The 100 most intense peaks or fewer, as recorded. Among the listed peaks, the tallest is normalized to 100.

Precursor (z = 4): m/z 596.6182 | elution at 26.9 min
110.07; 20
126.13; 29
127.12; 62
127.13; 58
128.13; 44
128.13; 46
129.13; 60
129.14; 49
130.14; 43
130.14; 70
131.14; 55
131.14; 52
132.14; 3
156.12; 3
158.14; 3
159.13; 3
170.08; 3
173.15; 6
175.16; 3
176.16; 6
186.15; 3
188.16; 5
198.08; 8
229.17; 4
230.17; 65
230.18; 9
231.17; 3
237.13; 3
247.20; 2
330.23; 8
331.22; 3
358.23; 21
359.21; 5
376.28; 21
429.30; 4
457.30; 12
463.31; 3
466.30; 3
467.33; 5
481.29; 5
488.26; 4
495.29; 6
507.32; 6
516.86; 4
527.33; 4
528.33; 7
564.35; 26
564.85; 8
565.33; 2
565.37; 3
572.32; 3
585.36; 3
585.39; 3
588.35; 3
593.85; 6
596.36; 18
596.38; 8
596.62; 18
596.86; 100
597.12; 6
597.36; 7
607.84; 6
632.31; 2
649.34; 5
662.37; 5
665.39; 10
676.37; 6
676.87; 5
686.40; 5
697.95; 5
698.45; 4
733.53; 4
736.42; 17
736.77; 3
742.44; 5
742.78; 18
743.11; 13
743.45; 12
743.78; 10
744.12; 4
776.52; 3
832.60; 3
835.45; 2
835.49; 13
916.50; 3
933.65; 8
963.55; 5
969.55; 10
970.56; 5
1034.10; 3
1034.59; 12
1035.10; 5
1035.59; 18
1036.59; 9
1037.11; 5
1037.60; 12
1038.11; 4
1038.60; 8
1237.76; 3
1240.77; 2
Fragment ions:
376.28 → y1
733.53 → y2
832.60 → y3
933.65 → y4
467.33 → y4(2+)
516.86 → y5(2+)
585.39 → y6(2+)
697.95 → y9(2+)
359.21 → b1
488.26 → b2
632.31 → b4
495.29 → b5(2+)
572.32 → b7(2+)
607.84 → b8(2+)
676.37 → b9(2+)
331.22 → a1
596.62 → precursor(4+)
110.07 → Imm-H
230.17 → intact tag
126.13 → reporter ion
127.12 → reporter ion
127.13 → reporter ion
128.13 → reporter ion
128.13 → reporter ion
129.13 → reporter ion
129.14 → reporter ion
130.14 → reporter ion
130.14 → reporter ion
131.14 → reporter ion
131.14 → reporter ion
132.14 → reporter ion isotope
231.17 → intact tag isotope
676.87 → b9(2+) isotope
698.45 → y9(2+) isotope
Top hit: [+229.1629]-EESGK[+229.1629]PGAHVTVK[+229.1629]K[+229.1629] [99%]
PTMs: a TMT 6/10/11-plex tag on the N-terminus, a TMT 6/10/11-plex tag on K5, a TMT 6/10/11-plex tag on K13 and a TMT 6/10/11-plex tag on K14
Formula: C95[13C]16H187N23[15N]4O29
Calculated mass: 2382.4406 Da
Intensity explained: 58%
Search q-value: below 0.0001
Protein: Heterogeneous nuclear ribonucleoproteins A2/B1 (HNRNPA2B1, P22626)
Location: 100-113
Observed mass: 2382.444 Da
Residues whose order the peaks leave open: S3-G4, P6-G7

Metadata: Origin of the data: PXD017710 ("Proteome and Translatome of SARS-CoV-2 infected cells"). Origin (species): Homo sapiens. Experimental condition: run type: fraction series; material: cells; fraction: 7. The sample was digested using trypsin. Mass spectrometer Q Exactive HF, fragmentation HCD.